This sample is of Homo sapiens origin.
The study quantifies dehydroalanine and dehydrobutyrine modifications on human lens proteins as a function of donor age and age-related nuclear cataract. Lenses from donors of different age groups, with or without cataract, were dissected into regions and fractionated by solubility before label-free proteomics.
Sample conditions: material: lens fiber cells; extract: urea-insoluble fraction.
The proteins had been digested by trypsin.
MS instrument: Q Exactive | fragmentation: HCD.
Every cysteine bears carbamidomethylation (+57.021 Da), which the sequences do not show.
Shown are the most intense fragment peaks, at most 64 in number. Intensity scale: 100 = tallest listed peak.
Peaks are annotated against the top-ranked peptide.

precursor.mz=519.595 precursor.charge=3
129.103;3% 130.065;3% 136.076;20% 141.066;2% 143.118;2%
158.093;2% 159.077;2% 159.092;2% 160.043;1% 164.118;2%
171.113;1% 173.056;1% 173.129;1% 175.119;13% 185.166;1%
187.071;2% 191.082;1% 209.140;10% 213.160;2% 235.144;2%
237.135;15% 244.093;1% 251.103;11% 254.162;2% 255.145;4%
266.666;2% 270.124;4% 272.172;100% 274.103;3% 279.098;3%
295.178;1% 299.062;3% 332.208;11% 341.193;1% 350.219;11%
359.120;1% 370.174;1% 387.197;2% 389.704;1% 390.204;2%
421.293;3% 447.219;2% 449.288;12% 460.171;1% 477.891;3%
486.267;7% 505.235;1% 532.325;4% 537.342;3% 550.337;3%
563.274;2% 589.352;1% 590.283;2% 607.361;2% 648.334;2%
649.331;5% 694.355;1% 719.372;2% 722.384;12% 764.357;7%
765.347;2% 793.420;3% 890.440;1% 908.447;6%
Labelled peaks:
mz,ion
272.172,y2
136.076,immonium Y
237.135,b2
175.119,y1
449.288,b4
722.384,b7
251.103,int(N(deam)Y-28)
332.208,b3-18
350.219,b3
209.140,a2
764.357,y6
486.267,y4
908.447,b9
649.331,y5
255.145,y2-17
532.325,b5-18
274.103,int(TGD)
550.337,b5
279.098,int(N(deam)Y)
793.420,b8
421.293,a4
159.077,int(TG)
607.361,b6
387.197,y3
187.071,int(DA)
254.162,y2-18
266.666,b5-18^2
158.093,y1-17
213.160,int(VL)
141.066,int(TG-18)
185.166,int(VL-28)
589.352,b6-18
295.178,b6-18^2
173.056,int(GD)
359.120,int(GDAN(deam))
244.093,int(GDA)
890.440,b9-18
370.174,y3-17
Call: HVLVTGDAN(deam)YVDPR (0.99)
Monoisotopic mass: 1555.7631 Da
Matched intensity: 86%
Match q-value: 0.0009
Species: Homo sapiens
Stretches of unproven order: H1-V2